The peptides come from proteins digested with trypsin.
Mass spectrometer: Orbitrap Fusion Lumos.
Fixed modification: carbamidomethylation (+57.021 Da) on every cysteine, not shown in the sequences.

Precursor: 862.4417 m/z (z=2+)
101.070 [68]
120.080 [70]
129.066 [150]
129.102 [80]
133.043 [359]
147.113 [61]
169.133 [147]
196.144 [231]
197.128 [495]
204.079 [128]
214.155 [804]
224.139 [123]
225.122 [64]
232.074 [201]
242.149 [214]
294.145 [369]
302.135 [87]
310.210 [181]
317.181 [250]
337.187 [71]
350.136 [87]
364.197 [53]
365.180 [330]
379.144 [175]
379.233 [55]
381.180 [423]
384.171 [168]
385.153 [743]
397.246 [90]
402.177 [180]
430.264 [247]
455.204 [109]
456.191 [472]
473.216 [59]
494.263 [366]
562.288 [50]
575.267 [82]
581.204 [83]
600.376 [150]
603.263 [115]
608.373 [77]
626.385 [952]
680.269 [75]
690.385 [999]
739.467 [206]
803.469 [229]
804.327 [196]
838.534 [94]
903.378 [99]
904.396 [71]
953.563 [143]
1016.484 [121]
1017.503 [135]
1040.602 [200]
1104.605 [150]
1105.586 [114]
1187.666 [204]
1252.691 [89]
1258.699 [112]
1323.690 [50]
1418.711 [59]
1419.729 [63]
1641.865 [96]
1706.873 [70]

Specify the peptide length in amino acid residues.
15 amino acid residues.

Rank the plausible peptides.
QICAFSDVLPVLSM[+15.9949]K, 0.99

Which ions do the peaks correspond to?
- 147.113: y1+
- 294.145: y2+
- 381.180: y3+
- 494.263: y4+
- 690.385: y6+
- 803.469: y7+
- 1104.605: y10+
- 242.149: b2+
- 402.177: b3+
- 473.216: b4+
- 129.102: y1-H2O+
- 317.181: y3-CH4SO+
- 430.264: y4-CH4SO+
- 626.385: y6-CH4SO+
- 739.467: y7-CH4SO+
- 838.534: y8-CH4SO+
- 953.563: y9-CH4SO+
- 1040.602: y10-CH4SO+
- 1187.666: y11-CH4SO+
- 1258.699: y12-CH4SO+
- 224.139: b2-H2O+
- 225.122: b2-NH3+
- 384.171: b3-H2O+
- 385.153: b3-NH3+
- 455.204: b4-H2O+
- 456.191: b4-NH3+
- 603.263: b5-NH3+
- 804.327: b7-H2O+
- 1016.484: b9-H2O+
- 101.070: a1+
- 214.155: a2+
- 169.133: int PV-CO
- 197.128: int PV
- 204.079: int CA-CO
- 232.074: int CA
- 302.135: int SDV
- 310.210: int VLP
- 350.136: int FSD
- 379.144: int CAF
- 397.246: int PVLS
- 120.080: F immonium
- 133.043: C(cam) immonium

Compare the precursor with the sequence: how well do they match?
Theoretical m/z = 862.4415, thus error = +0.2 ppm.